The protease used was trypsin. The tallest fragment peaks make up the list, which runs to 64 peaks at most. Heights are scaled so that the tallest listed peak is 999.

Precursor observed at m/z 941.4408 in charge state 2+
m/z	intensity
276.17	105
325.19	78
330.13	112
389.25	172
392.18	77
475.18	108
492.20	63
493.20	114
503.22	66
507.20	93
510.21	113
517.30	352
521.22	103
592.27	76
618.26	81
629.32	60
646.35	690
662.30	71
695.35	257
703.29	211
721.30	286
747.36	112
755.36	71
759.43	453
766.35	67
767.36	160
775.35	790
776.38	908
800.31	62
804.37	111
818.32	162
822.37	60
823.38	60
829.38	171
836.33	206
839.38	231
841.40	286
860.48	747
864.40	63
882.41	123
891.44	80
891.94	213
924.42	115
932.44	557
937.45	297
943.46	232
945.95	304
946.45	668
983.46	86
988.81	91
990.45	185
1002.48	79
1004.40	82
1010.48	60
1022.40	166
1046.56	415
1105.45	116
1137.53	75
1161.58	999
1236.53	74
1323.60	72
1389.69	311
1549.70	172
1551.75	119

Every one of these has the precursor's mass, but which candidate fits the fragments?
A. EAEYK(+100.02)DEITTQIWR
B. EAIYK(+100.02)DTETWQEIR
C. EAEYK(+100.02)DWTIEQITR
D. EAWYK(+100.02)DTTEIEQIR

Candidate C. b and y ion matches: 9 for A, 1 for B, 17 for C and 1 for D.

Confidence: 0.90
Annotated peaks:
y2	276.17
y3	389.25
y4	517.30
y5	646.35
y6	759.43
y7	860.48
y8	1046.56
y9	1161.58
y10	1389.69
y10^2	695.35
y12^2	841.40
b3	330.13
b4	493.20
b5	721.30
b6	836.33
b7	1022.40
b9	1236.53
y5-NH3	629.32
b4-H2O	475.18
b5-H2O	703.29
b6-H2O	818.32
b7-H2O	1004.40
b8-H2O	1105.45
precursor-H2O^2	932.44
int YK(+100.02)	392.18
int YK(+100.02)D	507.20
int EYK(+100.02)	521.22